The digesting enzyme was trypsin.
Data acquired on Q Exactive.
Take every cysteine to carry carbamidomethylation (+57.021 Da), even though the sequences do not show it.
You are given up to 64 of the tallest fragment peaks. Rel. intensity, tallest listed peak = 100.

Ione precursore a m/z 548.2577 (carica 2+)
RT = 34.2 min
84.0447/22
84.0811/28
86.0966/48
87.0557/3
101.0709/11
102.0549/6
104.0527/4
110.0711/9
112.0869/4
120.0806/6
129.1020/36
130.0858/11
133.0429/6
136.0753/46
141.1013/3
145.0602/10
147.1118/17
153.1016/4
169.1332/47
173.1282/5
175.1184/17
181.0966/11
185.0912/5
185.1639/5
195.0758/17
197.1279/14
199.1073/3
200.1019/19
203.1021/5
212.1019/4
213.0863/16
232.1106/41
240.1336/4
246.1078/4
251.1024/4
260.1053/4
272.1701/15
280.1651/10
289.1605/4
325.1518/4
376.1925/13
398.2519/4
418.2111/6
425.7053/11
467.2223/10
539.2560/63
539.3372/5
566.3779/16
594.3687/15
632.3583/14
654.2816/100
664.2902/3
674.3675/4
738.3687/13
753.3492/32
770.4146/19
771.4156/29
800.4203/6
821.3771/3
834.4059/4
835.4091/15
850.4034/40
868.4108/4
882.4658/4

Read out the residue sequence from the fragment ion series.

From precursor m/z 548.2577 and charge 2+, the neutral mass comes to 1094.501 Da.

Here is the y series, read from the C-terminus and starting from water plus a proton (19.018):
y1 175.1184: +156.1006 = R
y ion 289.1605: +114.0421 = possibly N, or G + G
y ion 376.1925: +87.0320 = S
y ion 539.2560: +163.0635 = Y
y ion 654.2816: +115.0256 = D
y ion 753.3492: +99.0676 = V
y ion 850.4034: +97.0542 = P
Intact peptide (MH+) less the final y ion: 245.10 = an unresolved gap

From the N-terminus, the b series, with one proton (1.007) as its origin:
b2 145.0602: +144.0529 = a gap that could be G + S
b3 246.1078: +101.0476 = T

From these steps alone: (144.0529 Da)TPVDYS(114.0421 Da)R.

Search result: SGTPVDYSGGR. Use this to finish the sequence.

SG weighs 144.053, for the gap of 144.0529.
GG weighs 114.043, for the gap of 114.0421.
Peptide mass: 1094.499 Da (calculated).

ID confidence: very strong
Matched peaks: y1 +R 175.1184, y3 +GG 289.1605, y4 +S 376.1925, y5 +Y 539.2560, y6 +D 654.2816, y7 +V 753.3492, y8 +P 850.4034, y8++ 425.7053, b2 +SG 145.0602, b3 +T 246.1078, y9-H2O++ 467.2223, b4-H2O 325.1518, imm(R-NH3) 112.0869, imm(Y) 136.0753